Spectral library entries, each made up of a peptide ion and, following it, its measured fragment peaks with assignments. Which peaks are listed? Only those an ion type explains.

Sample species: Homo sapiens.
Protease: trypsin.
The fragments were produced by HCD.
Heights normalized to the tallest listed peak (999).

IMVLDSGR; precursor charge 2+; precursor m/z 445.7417
  72.081 274 (imm. V)
  86.097 999 (imm. L/I)
  88.040 15 (imm. D)
  104.053 79 (imm. M)
  112.087 34 (imm. R-NH3)
  158.091 46 (y1-NH3+)
  175.119 139 (y1+)
  185.165 100 (internal VL-CO)
  203.121 64 (internal MV-CO)
  213.160 31 (internal VL)
  215.114 14 (y2-NH3+)
  217.137 509 (a2+)
  231.116 26 (internal MV)
  245.132 240 (b2+)
  302.146 20 (y3-NH3+)
  319.172 242 (y3+)
  344.199 19 (b3+)
  434.199 111 (y4+)
  547.284 182 (y5+)
  646.353 294 (y6+)
  777.393 81 (y7+)
Certainty: 99%

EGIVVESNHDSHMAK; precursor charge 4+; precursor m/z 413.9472
  129.102 999 (y1-H2O+)
  130.085 207 (y1-NH3+)
  147.112 302 (y1+)
  169.060 152 (b2-H2O+)
  171.148 720 (internal VV-CO)
  199.144 126 (internal VV)
  201.122 525 (y2-NH3+)
  218.149 288 (y2+)
  349.188 221 (y3+)
  505.208 309 (y9-NH3++)
  513.723 272 (y9++)
  569.244 870 (y10-H2O++)
  569.738 309 (y10-NH3++)
  578.240 473 (y10++)
  627.780 227 (y11++)
  688.307 279 (y6+)
Certainty: 99%